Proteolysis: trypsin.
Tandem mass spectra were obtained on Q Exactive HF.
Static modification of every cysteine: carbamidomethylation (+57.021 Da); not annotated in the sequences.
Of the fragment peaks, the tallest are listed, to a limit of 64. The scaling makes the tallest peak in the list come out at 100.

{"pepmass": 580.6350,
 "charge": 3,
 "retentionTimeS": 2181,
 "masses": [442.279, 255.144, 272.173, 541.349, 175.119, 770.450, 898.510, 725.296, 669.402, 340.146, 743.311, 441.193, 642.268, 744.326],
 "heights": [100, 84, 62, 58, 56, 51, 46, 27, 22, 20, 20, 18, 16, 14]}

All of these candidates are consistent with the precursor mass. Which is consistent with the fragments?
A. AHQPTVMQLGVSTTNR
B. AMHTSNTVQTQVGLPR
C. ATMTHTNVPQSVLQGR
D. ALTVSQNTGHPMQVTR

B
Matching b and y ions: 1 for A, 11 for B, 1 for C and 1 for D.

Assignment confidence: confident
Peak identities: 175.119 y_1; 255.144 y_2-NH3; 272.173 y_2; 340.146 b_3; 441.193 b_4; 442.279 y_4; 541.349 y_5; 642.268 b_6; 669.402 y_6; 725.296 b_7-H2O; 743.311 b_7; 770.450 y_7; 898.510 y_8